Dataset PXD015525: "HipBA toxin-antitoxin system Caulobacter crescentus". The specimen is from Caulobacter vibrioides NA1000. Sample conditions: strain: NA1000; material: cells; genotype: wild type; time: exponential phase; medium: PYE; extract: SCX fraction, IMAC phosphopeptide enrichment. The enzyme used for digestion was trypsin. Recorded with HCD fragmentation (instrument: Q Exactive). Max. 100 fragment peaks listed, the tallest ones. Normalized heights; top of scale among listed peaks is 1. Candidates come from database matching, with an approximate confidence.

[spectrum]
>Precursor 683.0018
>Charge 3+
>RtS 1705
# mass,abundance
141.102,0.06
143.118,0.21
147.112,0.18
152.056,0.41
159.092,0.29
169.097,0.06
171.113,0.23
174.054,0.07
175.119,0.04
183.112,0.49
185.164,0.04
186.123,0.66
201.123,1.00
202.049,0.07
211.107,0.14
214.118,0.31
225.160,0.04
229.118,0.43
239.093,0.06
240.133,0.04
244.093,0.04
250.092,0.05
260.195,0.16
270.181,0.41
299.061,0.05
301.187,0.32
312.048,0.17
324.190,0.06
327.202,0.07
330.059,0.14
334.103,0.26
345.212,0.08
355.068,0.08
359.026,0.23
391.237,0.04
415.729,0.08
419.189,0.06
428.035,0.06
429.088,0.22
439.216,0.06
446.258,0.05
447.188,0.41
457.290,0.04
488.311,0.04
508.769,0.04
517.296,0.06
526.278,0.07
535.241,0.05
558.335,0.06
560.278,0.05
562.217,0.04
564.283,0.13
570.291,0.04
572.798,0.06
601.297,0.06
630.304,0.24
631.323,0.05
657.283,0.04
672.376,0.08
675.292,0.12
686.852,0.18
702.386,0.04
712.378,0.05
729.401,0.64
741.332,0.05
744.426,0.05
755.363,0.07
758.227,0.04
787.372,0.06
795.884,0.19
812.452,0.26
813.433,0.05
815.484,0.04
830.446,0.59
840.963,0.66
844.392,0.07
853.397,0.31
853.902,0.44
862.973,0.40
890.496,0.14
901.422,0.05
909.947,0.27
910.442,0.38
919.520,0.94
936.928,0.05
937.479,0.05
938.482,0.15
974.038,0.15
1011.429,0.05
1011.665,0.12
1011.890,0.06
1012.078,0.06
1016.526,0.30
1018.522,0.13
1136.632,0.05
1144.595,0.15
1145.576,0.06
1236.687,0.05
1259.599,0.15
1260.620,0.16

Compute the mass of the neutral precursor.
Using (m/z − 1.00728) × 3, the mass is 2045.984 Da.

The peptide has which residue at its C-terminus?
Lysine, K.

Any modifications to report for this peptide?
Yes, it carries dioxidation on W5.

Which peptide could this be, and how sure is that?
EVLDW[+31.9898]LDQWTGNTRPGK (very likely, 90%)

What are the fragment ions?
a2 (201.123); y2-18 (186.123); y7 (729.401); y8 (830.446); y14^2 M+1 (853.902); b2 (229.118); int. LDW[+31.9898] (447.188); y15^2 M+1 (910.442); y3 (301.187); y14^2 (853.397); y9 (1016.526); immonium W (159.092); y15^2 (909.947); y8-18 (812.452); y11^2 (630.304); y13^2 (795.884); y1 (147.112); y12^2 (686.852); y10 (1144.595); y11 (1259.599); b2-18 (211.107); y10-17^2 (564.283); b5 (675.292); y8^2 (415.729); y6 (672.376); y14-18^2 (844.392); y13-17^2 (787.372); y5 (558.335); y10^2 (572.798); b3-18 (324.190); b4-18 (439.216); y7-17 (712.378); y15-17^2 (901.422); y8-17 (813.433); y4 (457.290); b5-18 (657.283); int. DW[+31.9898]LD (562.217); y9^2 (508.769)